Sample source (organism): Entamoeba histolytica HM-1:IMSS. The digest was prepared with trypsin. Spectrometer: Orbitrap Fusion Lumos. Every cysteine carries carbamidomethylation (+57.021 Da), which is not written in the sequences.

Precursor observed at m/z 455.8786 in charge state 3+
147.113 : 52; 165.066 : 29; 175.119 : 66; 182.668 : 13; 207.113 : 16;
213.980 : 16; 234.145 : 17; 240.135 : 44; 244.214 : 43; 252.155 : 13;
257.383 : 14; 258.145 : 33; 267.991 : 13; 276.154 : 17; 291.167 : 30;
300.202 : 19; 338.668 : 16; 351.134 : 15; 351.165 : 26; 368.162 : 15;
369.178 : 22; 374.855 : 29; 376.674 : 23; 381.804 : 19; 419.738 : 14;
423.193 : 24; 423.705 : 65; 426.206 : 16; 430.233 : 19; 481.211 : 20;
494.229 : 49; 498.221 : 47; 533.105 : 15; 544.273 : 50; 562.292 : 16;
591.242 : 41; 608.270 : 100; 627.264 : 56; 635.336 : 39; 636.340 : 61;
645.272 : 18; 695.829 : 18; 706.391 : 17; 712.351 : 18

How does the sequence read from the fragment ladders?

The neutral mass of the precursor (m/z 455.8786, 3+) is 1364.614 Da.

Here is the y series, read from the C-terminus and starting from water plus a proton (19.018):
y1 147.113: +128.095 = K
y2 276.154: +129.041 = E
y3 423.193: +147.039 = M(+15.99)
y4 494.229: +71.036 = A
y5 608.270: +114.041 = N
Going from the last y ion to the whole peptide (MH+): 757.35 = an unassigned stretch

Series: b; read from: N-terminus; start: a proton (1.007):
b2 258.145: +257.138 = perhaps E + K, or R + T (order unknown)
b(n) 645.272: +387.127 = an unassigned stretch

Between the cleavages of b 645.272 and y 608.270, by the precursor mass: 113.09 = L/I

Together the steps give [257.138][387.127]LNAM(+15.99)EK, with each open stretch written as its mass. L stands for leucine or isoleucine, which have the same mass.

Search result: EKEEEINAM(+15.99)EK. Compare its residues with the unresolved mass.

Gap 257.138 -> EK (257.138)
Gap 387.127 -> EEE (387.128)
Whole peptide: calculated 1364.613 Da, measured 1364.614.

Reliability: 0.99
Fragment ions: {"y1": 147.113, "y2": 276.154, "y3": 423.193, "y4": 494.229, "y5": 608.270, "b2": 258.145, "b5": 645.272, "y4-64": 430.233, "y5-64": 544.273, "y5-17": 591.242, "y8-18^2+": 481.211, "b2-18": 240.135, "b3-18": 369.178, "b4-18": 498.221, "b5-18": 627.264}